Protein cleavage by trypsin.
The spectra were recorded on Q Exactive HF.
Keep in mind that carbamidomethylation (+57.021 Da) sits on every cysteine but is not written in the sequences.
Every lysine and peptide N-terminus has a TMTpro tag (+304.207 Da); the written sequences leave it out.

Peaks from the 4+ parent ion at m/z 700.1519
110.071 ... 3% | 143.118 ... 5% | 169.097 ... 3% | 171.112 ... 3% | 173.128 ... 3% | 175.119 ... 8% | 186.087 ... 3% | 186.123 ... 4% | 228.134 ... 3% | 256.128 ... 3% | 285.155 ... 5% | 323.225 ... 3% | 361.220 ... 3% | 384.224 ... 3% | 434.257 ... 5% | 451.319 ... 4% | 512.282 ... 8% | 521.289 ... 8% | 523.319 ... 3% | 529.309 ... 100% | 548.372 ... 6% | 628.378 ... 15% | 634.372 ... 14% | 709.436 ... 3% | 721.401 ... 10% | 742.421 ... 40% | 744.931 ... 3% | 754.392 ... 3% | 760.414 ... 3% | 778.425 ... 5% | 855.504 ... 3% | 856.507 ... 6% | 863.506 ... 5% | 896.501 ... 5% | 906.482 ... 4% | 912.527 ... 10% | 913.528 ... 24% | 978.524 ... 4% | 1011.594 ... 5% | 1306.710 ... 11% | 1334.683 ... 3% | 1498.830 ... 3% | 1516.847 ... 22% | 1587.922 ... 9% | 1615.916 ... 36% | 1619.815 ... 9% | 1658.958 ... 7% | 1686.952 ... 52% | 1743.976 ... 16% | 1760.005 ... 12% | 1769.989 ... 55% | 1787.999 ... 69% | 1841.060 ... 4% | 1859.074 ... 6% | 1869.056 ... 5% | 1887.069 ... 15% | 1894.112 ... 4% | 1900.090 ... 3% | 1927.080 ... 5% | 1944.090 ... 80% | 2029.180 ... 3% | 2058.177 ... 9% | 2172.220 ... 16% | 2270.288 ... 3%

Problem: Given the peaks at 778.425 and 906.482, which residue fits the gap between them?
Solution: Observed difference: 128.057. Matching residue: glutamine (Q). Residue mass: 128.059.

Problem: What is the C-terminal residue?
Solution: Arginine, R.

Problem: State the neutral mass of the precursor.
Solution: In daltons, 2796.578, from (m/z − 1.00728) × 4.

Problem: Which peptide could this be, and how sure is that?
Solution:
* ESLSGQAATRPLVATVGLNVPASVR, probability 99%

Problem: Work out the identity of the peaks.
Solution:
175.119	y1
361.220	y3
529.309	y5
628.378	y6
742.421	y7
855.504	y8
912.527	y9
1011.594	y10
434.257	b1
521.289	b2
634.372	b3
721.401	b4
778.425	b5
906.482	b6
512.282	y5-NH3
760.414	b5-H2O
1498.830	b12-NH3
256.128	PAS internal
285.155	GLN internal
384.224	VGLN internal

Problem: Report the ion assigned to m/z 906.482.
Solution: m/z 906.482: b6, the first 6 residues (ESLSGQ), charge 1+.

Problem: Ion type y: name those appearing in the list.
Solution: y1, y3, y5, y6, y7, y8, y9 and y10.

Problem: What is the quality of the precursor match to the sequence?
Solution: From the calculated m/z, 700.1518, an error of +0.1 ppm follows.